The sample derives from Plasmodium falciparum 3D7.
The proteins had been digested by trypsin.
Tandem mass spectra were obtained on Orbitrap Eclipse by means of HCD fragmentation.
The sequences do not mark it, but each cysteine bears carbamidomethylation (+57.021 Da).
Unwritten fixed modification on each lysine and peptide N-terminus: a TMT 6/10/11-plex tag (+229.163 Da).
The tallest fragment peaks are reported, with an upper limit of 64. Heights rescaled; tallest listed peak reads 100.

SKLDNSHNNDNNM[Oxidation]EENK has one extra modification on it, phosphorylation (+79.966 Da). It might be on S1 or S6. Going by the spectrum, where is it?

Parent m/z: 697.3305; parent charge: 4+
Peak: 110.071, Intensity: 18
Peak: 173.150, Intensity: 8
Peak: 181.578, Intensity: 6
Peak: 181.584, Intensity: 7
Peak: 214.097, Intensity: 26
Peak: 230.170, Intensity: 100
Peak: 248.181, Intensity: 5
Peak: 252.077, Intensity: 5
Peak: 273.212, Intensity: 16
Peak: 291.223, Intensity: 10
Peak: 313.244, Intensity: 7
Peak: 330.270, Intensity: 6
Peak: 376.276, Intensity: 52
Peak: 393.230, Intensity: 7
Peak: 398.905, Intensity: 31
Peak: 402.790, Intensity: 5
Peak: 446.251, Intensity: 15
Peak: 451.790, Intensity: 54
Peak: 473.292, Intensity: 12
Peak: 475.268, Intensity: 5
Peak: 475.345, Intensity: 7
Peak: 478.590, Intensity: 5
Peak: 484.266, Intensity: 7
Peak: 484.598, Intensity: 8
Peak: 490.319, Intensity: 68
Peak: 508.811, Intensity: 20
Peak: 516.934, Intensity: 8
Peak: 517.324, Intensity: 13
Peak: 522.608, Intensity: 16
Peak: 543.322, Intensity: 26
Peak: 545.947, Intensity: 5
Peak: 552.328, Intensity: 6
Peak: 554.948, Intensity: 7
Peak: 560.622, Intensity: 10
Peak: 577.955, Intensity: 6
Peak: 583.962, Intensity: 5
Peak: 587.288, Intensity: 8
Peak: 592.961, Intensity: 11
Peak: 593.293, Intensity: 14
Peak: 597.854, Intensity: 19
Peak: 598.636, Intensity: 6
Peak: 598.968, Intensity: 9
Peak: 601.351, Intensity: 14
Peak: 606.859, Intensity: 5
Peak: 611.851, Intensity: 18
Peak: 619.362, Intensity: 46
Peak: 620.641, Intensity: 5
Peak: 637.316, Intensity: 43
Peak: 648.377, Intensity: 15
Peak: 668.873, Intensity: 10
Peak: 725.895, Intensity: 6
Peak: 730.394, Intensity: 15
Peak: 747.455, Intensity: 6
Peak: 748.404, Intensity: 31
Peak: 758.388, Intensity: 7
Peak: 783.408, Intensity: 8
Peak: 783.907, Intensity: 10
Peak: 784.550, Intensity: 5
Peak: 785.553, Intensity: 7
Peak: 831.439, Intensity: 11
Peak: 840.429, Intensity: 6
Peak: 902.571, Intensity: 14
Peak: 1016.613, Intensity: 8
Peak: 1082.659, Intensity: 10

The fragment evidence, b4²⁺ at 451.790, b5²⁺ at 508.811 and b4 at 902.571, agrees with S6 but not with S1. S6 bears the modification, and the peptide is SKLDNS[Phospho]HNNDNNM[Oxidation]EENK.

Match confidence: secure
Peaks accounted for: {"110.07": "H immonium", "230.17": "tag ion", "376.28": "y1", "451.79": "b4²⁺", "473.29": "y2-NH3", "490.32": "y2", "508.81": "b5²⁺", "543.32": "b6-H3PO4²⁺", "601.35": "y3-H2O", "611.85": "b7-H3PO4²⁺", "619.36": "y3", "668.87": "b8-H3PO4²⁺", "725.90": "b9-H3PO4²⁺", "730.39": "y4-H2O", "748.40": "y4", "783.41": "b10-H3PO4²⁺", "783.91": "b10-H3PO4²⁺ M+1", "831.44": "y5-CH4SO", "840.43": "b11-H3PO4²⁺", "902.57": "b4", "1016.61": "b5"}